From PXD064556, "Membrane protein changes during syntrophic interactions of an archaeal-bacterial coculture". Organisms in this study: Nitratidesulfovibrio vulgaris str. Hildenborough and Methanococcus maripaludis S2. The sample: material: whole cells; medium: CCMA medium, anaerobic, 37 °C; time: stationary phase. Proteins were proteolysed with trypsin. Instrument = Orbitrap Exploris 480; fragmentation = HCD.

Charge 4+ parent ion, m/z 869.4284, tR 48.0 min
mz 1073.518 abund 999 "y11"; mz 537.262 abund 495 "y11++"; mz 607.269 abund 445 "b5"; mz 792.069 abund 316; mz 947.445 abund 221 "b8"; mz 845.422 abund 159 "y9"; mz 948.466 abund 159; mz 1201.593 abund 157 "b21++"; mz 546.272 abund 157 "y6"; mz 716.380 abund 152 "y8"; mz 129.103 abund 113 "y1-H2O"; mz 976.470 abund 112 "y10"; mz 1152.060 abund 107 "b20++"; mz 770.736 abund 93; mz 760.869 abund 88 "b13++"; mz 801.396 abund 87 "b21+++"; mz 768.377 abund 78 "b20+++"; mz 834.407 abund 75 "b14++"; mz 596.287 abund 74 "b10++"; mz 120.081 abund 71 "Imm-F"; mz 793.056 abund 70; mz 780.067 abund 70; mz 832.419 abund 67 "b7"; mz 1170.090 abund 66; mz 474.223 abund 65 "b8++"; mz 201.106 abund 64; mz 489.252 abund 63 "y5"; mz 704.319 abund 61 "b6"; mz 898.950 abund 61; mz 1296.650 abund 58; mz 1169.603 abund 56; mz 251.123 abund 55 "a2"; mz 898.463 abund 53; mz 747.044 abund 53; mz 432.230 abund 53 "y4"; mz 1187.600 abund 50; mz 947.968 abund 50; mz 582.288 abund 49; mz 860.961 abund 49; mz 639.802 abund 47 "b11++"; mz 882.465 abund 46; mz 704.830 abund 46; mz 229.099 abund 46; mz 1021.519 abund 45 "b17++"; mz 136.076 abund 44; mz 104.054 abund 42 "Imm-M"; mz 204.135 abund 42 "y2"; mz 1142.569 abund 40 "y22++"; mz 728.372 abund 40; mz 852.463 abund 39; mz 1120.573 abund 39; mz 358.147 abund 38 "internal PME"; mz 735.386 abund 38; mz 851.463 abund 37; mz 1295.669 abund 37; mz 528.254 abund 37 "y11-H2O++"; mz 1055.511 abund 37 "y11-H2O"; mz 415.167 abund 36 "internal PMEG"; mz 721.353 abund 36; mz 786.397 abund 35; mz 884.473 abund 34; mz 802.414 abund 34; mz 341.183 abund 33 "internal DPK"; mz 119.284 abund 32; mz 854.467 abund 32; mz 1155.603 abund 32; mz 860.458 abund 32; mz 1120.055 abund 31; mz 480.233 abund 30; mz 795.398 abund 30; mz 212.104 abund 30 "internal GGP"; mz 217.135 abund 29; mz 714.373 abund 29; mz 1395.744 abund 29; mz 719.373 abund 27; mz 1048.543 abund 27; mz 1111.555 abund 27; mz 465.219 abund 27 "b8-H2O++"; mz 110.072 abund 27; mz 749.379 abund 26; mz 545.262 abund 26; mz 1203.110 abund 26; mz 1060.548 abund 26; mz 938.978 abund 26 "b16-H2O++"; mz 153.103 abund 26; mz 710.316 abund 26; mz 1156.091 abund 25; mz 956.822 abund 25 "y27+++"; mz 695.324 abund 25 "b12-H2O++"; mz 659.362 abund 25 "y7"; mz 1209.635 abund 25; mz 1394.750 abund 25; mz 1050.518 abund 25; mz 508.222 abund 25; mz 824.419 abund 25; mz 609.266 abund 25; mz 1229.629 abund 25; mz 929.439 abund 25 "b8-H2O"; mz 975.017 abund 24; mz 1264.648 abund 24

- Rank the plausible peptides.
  {"MFGRDPKDPFSEIFKVFGM[Oxidation]GVPMEGLGGPMGK": "99%"}

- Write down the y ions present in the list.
  y2, y4, y5, y6, y7, y8, y9, y10, y11, y22 and y27.

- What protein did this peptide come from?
  Heat shock protein Hsp20 (hsp20, Q6LZE5, Methanococcus maripaludis), residues 1 to 32.

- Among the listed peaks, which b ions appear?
  b5, b6, b7, b8, b10, b11, b13, b14, b17, b20 and b21.

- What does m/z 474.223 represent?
  That's b8++ at m/z 474.223, in other words the first 8 residues (MFGRDPKD), charge 2+.